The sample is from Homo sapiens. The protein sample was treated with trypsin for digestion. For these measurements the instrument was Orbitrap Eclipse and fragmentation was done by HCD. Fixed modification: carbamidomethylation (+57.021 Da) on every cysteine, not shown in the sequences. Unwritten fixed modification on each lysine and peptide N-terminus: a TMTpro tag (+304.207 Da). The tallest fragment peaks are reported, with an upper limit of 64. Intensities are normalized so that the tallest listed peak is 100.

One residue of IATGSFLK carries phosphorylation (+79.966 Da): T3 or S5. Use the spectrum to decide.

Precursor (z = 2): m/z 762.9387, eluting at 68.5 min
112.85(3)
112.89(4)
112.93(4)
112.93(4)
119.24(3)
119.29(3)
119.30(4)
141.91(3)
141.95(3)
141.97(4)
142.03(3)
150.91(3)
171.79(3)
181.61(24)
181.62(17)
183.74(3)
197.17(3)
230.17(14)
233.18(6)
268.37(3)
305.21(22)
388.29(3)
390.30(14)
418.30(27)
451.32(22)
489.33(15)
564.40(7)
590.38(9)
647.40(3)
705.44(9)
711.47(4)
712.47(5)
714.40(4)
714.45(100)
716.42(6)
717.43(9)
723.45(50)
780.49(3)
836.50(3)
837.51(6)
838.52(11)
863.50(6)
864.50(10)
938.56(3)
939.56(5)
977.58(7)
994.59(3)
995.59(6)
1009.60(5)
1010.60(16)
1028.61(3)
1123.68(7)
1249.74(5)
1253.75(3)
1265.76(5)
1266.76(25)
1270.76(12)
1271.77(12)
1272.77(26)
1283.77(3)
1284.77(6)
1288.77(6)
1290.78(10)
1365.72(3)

The modification is on S5: IATGS[+79.9663]FLK. b3 at 590.38 and b4 at 647.40: consistent with S5, not with T3.

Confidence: 0.99
Assignments: 418.30 b1 | 451.32 y1 | 305.21 tag ion | 489.33 b2 | 390.30 a1 | 590.38 b3 | 564.40 y2 | 863.50 b6-H3PO4 | 716.42 b5-H3PO4 | 837.51 y5-H3PO4 | 1009.60 y7-H3PO4 | 711.47 y3 | 938.56 y6-H3PO4 | 647.40 b4 | 780.49 y4-H3PO4